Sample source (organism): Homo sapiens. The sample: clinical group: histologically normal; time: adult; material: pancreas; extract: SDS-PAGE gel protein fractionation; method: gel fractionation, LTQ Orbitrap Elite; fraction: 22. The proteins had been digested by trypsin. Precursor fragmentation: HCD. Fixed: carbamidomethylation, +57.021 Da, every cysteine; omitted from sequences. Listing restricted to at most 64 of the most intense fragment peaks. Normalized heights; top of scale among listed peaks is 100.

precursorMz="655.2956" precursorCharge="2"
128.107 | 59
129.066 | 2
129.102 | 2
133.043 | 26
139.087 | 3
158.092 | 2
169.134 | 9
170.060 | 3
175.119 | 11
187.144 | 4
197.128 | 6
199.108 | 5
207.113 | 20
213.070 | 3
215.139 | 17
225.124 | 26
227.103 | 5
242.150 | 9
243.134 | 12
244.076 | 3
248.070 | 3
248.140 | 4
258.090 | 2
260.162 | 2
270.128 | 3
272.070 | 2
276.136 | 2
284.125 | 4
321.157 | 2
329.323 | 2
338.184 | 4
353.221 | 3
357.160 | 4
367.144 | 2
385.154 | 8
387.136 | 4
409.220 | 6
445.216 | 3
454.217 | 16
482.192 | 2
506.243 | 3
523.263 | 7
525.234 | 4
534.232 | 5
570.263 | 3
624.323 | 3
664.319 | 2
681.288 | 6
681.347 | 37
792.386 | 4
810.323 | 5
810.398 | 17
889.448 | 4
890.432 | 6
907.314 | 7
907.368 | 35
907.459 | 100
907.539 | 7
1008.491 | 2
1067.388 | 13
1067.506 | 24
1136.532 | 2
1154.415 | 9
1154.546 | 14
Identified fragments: 128.11: a1; 225.12: b2-H2O; 133.04: C(cam) immonium; 215.14: a2; 454.22: y8++; 243.13: b2; 175.12: y1; 385.15: b3-H2O; 523.26: y4; 409.22: y3; 534.23: y9++; 387.14: internal CPE; 338.18: y2; 284.13: internal PEG; 445.22: y8-H2O++; 321.16: y2-NH3; 158.09: y1-NH3
Top hit: [Acetyl]-ISCPEGTNAYR [confident]
Modified residues: acetylation on the N-terminus | Chemical formula: C54H84N16O20S | Error: -0.2 ppm | Matched intensity: 34% | Bonds covered: 6 of 10 | Measured neutral mass: 1308.577 Da